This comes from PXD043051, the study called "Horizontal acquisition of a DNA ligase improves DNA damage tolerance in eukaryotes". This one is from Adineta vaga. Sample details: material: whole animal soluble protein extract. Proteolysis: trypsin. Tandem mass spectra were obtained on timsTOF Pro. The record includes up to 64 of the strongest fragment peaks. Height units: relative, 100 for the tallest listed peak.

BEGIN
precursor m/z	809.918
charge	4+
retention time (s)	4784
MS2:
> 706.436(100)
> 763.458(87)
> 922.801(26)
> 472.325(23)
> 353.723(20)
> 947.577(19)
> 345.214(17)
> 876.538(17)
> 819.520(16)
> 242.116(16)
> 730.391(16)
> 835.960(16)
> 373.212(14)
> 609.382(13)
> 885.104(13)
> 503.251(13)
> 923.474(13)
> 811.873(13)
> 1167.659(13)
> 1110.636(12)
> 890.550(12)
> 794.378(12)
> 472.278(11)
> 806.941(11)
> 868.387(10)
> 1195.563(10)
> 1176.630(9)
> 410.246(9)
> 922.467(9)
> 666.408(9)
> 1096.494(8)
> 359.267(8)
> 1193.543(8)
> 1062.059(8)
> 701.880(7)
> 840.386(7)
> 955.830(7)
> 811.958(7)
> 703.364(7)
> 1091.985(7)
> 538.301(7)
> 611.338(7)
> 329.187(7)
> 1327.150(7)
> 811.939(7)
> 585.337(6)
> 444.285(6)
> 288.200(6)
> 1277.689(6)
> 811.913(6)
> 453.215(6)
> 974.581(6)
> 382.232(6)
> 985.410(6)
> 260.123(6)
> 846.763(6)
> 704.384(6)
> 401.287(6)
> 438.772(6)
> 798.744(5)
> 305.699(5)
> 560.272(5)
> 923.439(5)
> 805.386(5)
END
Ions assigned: 242.12 -> b3-H2O, 260.12 -> b3, 288.20 -> y2, 345.21 -> a4, 373.21 -> b4, 382.23 -> y6^2, 401.29 -> y3, 438.77 -> y7^2, 444.29 -> a5, 472.28 -> b5, 472.33 -> y4, 503.25 -> int. PIYE, 560.27 -> int. PIYEG, 666.41 -> y5, 730.39 -> y12^2, 763.46 -> y6, 876.54 -> y7, 922.47 -> b26^3, 922.80 -> b26^3 13C, 947.58 -> y8, 1110.64 -> y9, 1167.66 -> y10
Peptide: TTGIVLDSGDGVTHDVPIYEGYALPH[+57.0215]AILR
Conf.: less likely
Close rivals: TTGIVLDSGDGVTH[+57.0215]DVPIYEGYALPHAILR (less likely)
These differ only in where the modification sits.